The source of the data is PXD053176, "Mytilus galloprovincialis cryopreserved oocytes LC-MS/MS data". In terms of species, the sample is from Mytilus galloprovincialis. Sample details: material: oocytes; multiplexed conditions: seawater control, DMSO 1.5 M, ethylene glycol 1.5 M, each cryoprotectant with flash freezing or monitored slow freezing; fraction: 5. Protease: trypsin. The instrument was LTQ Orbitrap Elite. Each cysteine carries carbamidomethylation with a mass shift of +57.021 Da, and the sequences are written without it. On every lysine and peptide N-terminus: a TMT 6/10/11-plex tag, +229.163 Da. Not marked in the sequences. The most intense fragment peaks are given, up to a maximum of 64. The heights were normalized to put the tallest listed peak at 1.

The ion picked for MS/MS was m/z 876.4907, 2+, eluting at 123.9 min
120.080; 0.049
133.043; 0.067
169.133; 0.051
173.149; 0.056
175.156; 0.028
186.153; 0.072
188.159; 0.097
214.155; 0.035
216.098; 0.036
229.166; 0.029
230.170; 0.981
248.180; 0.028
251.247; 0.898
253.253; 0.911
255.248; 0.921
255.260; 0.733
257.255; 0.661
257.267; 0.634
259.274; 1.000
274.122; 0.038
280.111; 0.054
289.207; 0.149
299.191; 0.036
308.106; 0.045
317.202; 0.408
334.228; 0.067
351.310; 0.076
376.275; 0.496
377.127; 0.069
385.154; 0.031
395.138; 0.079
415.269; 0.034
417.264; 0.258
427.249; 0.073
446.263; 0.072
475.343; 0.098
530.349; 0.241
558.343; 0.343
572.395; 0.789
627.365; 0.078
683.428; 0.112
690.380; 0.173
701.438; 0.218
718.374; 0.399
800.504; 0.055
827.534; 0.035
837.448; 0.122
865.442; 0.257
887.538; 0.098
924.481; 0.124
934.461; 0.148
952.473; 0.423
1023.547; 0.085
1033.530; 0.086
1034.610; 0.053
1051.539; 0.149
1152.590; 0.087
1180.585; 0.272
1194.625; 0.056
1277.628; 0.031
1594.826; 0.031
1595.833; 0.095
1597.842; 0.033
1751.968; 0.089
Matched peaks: y1 +K 376.275 | y2 +V 475.343 | y3 +P 572.395 | y4 +E 701.438 | y5 +V 800.504 | y6 +S 887.538 | y7 +F 1034.610 | y8 +C 1194.625 | b1 +S 317.202 | b3 +QI 558.343 | b4 +C 718.374 | b5 +F 865.442 | b6 +S 952.473 | b7 +V 1051.539 | b8 +E 1180.585 | b9 +P 1277.628 | y4-18 683.428 | b2-18 427.249 | b6-18 934.461 | b7-18 1033.530 | a1 289.207 | a2 417.264 | a3 530.349 | a4 690.380 | a5 837.448 | a6 924.481 | a7 1023.547 | a8 1152.590 | precursor 1751.968 | internal CFS-18 377.127 | internal CFS 395.138 | imm F 120.080 | imm C(cam) 133.043 | tag ion 230.170
Interpretation: SQICFSVEPVK 99%
Mods: only the fixed ones
Elemental formula: C73[13C]8H132N16[15N]2O22S
Share of listed intensity explained: 51%
Bonds covered: 9 of 10
Source protein: Vitellogenin (MGAL_10B083961, A0A8B6F3S5)
Residues: 2475-2485
Order not shown by the fragments: Q2-I3